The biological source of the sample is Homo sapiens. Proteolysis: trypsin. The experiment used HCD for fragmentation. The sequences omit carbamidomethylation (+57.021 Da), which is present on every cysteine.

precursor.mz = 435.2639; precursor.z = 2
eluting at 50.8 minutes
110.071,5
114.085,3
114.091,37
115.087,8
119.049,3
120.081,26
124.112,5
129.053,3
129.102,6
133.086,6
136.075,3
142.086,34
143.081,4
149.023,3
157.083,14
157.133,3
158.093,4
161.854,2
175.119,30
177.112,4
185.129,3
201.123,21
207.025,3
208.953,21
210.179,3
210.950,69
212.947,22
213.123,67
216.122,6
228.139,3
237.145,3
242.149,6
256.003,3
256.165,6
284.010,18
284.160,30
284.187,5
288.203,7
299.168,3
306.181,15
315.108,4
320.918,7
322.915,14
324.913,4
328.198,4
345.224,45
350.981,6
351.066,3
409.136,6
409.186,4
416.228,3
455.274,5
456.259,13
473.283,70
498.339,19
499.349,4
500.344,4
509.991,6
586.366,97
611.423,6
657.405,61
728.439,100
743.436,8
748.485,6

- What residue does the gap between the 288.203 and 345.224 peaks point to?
  The gap comes to 57.021. The residue that fits is glycine (G), residue mass 57.021.

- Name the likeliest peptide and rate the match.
  (+42.01)-VAALQGIR
Confidence in the match: 99%

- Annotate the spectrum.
  114.091 = a1, 115.087 = int AA-CO, 142.086 = b1, 143.081 = int AA, 158.093 = y1-NH3, 175.119 = y1, 185.129 = a2, 213.123 = b2, 237.145 = y4^2+, 242.149 = int LQ, 256.165 = a3, 284.160 = b3, 288.203 = y2, 328.198 = y3-NH3, 345.224 = y3, 455.274 = y4-H2O, 456.259 = y4-NH3, 473.283 = y4, 586.366 = y5, 657.405 = y6, 728.439 = y7